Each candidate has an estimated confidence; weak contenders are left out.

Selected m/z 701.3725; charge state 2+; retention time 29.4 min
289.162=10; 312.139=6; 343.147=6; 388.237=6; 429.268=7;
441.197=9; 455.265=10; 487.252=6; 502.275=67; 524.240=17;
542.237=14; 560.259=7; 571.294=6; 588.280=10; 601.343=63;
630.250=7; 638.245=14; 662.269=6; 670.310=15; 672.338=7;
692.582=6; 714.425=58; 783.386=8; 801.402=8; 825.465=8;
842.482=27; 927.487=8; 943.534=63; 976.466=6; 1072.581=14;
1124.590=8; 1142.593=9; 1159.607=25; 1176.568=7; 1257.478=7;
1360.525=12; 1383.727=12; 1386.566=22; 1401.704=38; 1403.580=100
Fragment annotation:
* 289.162 = y2
* 388.237 = y3
* 502.275 = y4
* 601.343 = y5
* 714.425 = y6
* 842.482 = y7
* 943.534 = y8
* 1072.581 = y9
* 1159.607 = y10
* 560.259 = b5
* 801.402 = b7
* 825.465 = y7-NH3
* 1142.593 = y10-NH3
* 441.197 = b4-H2O
* 670.310 = b6-H2O
* 783.386 = b7-H2O
* 455.265 = int. QLVN
Candidate peptides:
* ELSETQLVNVNR | almost certain
Matched intensity: 55%; Protein: Dolichyl-phosphate-mannose-protein mannosyltransferase (SAMN05444388_10115, A0A1M5FMS4); Protein's organism: Flavobacterium johnsoniae

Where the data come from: The sample originates from Flavobacterium johnsoniae. The peptides come from proteins digested with trypsin. Measurements were performed with timsTOF Pro as the instrument.